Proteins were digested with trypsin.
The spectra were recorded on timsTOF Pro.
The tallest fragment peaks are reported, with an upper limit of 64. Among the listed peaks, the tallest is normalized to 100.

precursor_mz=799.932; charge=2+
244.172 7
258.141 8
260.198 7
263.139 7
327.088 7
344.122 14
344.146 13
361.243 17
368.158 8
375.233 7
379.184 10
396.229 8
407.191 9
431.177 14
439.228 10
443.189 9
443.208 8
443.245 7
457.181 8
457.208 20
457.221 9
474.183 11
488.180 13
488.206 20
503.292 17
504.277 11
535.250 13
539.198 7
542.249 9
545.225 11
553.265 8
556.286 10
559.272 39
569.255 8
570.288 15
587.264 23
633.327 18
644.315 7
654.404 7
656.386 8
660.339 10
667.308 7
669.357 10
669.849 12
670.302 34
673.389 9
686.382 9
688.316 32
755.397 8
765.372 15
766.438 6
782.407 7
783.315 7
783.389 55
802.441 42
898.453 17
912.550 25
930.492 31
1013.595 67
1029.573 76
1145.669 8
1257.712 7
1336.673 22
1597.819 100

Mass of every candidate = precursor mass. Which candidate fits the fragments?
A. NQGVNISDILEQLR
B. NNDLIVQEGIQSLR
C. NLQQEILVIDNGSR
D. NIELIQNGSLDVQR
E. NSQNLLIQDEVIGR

The answer is B, NNDLIVQEGIQSLR. Matches (b and y ions) = 0 for A, 10 for B, 0 for C, 0 for D and 0 for E.

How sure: 99%
Peaks accounted for: 375.233 [y3] | 503.292 [y4] | 673.389 [y6] | 802.441 [y7] | 930.492 [y8] | 1029.573 [y9] | 344.122 [b3] | 457.208 [b4] | 570.288 [b5] | 669.357 [b6] | 327.088 [b3-NH3] | 553.265 [b5-NH3]